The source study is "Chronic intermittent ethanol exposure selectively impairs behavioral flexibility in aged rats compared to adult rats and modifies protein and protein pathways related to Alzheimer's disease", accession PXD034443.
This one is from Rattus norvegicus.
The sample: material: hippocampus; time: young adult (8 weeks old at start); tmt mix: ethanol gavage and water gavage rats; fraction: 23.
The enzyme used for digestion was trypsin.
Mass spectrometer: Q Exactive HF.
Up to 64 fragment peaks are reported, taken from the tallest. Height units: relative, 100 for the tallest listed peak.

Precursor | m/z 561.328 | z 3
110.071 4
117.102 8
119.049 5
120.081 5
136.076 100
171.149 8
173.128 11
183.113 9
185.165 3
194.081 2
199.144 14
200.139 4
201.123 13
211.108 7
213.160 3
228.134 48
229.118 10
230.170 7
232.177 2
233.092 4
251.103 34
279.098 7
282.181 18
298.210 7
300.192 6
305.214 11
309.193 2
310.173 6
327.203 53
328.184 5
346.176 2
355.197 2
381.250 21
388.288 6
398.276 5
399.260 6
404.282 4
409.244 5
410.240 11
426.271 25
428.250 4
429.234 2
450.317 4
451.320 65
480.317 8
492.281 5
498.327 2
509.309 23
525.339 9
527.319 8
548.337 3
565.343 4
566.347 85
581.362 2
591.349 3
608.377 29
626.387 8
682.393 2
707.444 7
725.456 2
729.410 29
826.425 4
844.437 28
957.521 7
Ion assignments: 451.320 = y1 +K(tmtpro); 566.347 = y2 +D; 729.410 = y3 +Y; 844.437 = y4 +D; 957.521 = y5 +L; 228.134 = b2 +VQ; 327.203 = b3 +V; 426.271 = b4 +V; 525.339 = b5 +V; 626.387 = b6 +T; 725.456 = b7 +V; 548.337 = y2-H2O; 826.425 = y4-H2O; 211.108 = b2-NH3; 309.193 = b3-H2O; 310.173 = b3-NH3; 409.244 = b4-NH3; 608.377 = b6-H2O; 707.444 = b7-H2O; 200.139 = a2; 398.276 = a4; 171.149 = int. VV-CO; 173.128 = int. VT-CO; 183.113 = int. VT-H2O; 185.165 = int. VL-CO; 199.144 = int. VV; 201.123 = int. VT; 213.160 = int. VL; 229.118 = int. LD; 251.103 = int. DY-CO; 279.098 = int. DY; 282.181 = int. VVT-H2O; 298.210 = int. VVV; 300.192 = int. VVT; 328.184 = int. VLD; 399.260 = int. VVVT; 429.234 = int. TVLD; 136.076 = Imm-Y; 305.214 = whole tag
Match: VQVVVTVLDYDK(tmtpro)
Certainty: 99%
Chemical formula: C71[13C]7H129N15[15N]2O23; Calculated mass: 1680.9623 Da; Share of listed intensity explained: 82%; Bond coverage: 10 of 11; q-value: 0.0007; Order not fixed by the main ion series: V1-Q2